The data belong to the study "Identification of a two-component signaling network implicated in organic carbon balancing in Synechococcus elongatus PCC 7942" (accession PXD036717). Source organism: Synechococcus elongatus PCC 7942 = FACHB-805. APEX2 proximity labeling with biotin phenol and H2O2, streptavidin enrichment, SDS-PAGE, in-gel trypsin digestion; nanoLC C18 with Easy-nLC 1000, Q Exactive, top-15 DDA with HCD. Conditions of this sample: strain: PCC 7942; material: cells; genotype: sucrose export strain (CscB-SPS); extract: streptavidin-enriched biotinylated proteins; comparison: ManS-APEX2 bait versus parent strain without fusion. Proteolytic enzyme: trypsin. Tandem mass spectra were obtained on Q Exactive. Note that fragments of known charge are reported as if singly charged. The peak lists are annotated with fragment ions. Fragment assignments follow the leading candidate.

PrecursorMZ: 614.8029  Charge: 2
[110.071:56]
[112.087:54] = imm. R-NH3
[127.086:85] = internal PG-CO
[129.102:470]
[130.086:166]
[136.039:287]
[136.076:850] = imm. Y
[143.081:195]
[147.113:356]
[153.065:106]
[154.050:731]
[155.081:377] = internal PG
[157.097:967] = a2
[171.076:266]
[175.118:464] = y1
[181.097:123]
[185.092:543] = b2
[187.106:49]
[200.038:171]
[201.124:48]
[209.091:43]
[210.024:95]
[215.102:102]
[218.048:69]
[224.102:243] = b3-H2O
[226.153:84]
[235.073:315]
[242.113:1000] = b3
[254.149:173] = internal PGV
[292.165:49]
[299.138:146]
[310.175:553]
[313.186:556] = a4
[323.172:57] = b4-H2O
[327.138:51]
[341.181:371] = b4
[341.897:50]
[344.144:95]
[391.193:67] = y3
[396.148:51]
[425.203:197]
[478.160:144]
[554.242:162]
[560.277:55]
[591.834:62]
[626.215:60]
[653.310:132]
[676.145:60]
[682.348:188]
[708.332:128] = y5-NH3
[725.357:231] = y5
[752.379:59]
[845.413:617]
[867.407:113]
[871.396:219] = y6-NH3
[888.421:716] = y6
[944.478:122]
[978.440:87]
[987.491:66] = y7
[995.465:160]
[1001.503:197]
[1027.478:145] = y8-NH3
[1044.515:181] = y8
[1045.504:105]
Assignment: SPGVYYK[Carbamyl]SER
Chance of being right: 0.90
Mods: carbamylation on K7
Order taken from the database: S1-P2, Y6-K7, S8-E9